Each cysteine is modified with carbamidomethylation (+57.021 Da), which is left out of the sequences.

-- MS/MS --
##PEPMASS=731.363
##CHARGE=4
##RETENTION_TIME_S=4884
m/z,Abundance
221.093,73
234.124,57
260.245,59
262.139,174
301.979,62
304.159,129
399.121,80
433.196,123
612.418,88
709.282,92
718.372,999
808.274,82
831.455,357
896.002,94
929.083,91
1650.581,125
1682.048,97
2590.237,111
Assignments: 304.16: y2 +ER | 433.20: y3 +E | 718.37: y6 +ATI | 831.46: y7 +I | 221.09: b2 +GY
Candidate: GYAWLDTGTHQSLIEASNFIATIEER (confidence 0.60)

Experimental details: Sample conditions: organism: Bacillus sp. The proteins underwent trypsin digestion.